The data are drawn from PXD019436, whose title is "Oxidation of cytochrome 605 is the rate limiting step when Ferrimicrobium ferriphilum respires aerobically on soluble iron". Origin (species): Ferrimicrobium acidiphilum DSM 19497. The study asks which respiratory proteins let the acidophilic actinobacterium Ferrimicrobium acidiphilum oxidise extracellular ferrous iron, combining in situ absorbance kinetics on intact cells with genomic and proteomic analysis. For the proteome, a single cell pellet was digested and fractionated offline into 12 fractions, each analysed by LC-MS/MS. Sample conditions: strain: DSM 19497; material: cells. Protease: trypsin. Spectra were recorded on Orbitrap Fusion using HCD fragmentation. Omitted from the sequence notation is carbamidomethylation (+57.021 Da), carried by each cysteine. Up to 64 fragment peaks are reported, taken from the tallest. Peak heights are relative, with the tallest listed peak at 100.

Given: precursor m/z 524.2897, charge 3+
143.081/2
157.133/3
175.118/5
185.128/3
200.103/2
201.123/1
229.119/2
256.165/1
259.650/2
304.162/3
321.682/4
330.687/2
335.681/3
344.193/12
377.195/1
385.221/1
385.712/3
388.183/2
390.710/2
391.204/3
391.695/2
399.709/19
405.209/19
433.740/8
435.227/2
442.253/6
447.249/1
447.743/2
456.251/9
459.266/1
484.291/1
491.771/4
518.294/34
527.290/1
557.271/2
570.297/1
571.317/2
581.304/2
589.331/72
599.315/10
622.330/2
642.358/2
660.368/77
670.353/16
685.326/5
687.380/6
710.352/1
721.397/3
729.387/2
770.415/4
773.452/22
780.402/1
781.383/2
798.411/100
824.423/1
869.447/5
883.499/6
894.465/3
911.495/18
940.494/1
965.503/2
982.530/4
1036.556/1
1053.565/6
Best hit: LDRVDAQIAALTER
Assignment confidence: 99%
PTMs: none
Intensity explained: 88%
Species: Ferrimicrobium acidiphilum
Precursor neutral mass: 1569.847 Da
Fragment assignments: 175.118 = y1 +R, 304.162 = y2 +E, 405.209 = y3 +T, 518.294 = y4 +L, 259.650 = y4++, 589.331 = y5 +A, 660.368 = y6 +A, 330.687 = y6++, 773.452 = y7 +I, 729.387 = y13++, 229.119 = b2 +LD, 385.221 = b3 +R, 484.291 = b4 +V, 599.315 = b5 +D, 670.353 = b6 +A, 335.681 = b6++, 798.411 = b7 +Q, 399.709 = b7++, 911.495 = b8 +I, 456.251 = b8++, 982.530 = b9 +A, 491.771 = b9++, 1053.565 = b10 +A, 527.290 = b10++, 388.183 = y3-NH3, 571.317 = y5-H2O, 642.358 = y6-H2O, 321.682 = y6-H2O++, 883.499 = y8-H2O, 442.253 = y8-H2O++, 581.304 = b5-H2O, 780.402 = b7-H2O, 781.383 = b7-NH3, 894.465 = b8-NH3, 447.249 = b8-H2O++, 447.743 = b8-NH3++, 965.503 = b9-NH3, 201.123 = a2, 770.415 = a7, 143.081 = internal-AA, 157.133 = internal-IA-CO, 185.128 = internal-IA, 200.103 = internal-AQ, 256.165 = internal-IAA